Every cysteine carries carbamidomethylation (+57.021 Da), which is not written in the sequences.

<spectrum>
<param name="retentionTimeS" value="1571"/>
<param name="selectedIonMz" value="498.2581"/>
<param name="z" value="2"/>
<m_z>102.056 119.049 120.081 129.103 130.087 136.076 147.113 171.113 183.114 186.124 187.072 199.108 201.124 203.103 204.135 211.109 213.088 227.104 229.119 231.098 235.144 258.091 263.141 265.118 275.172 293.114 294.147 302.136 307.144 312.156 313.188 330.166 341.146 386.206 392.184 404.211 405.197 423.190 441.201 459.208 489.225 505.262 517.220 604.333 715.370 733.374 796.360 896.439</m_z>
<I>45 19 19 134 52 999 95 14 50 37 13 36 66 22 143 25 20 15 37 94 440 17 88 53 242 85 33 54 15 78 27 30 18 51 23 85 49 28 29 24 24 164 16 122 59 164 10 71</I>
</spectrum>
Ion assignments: Imm-E = 102.06 | y1-H2O = 129.10 | y1-NH3 = 130.09 | Imm-Y = 136.08 | y1 = 147.11 | internal-VT-H2O = 183.11 | y2-H2O = 186.12 | internal-VT = 201.12 | internal-TE-CO = 203.10 | y2 = 204.14 | internal-EV-H2O = 211.11 | internal-TE-H2O = 213.09 | internal-EV = 229.12 | internal-TE = 231.10 | a2 = 235.14 | b2 = 263.14 | internal-YE-CO = 265.12 | y3 = 275.17 | internal-YE = 293.11 | internal-TEA = 302.14 | internal-EVT-H2O = 312.16 | internal-EVT = 330.17 | y4-H2O = 386.21 | b3 = 392.18 | y4 = 404.21 | internal-EVTE = 459.21 | y5 = 505.26 | y6 = 604.33 | y7-H2O = 715.37 | y7 = 733.37 | y8 = 896.44
Peptide matches:
- VYEVTEAGK	99%
Modifications: none | Calculated monoisotopic mass: 994.4971 Da | Explained intensity: 91% | Source protein: Dipeptidase (HMPREF9195_01926, A0AA87NL07)

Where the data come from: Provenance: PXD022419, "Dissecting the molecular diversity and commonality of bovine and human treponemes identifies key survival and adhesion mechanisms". Recorded for this sample: organism: Treponema sp. T19; material: cell pellet. Digestion was done with trypsin. MS/MS acquired on Q Exactive.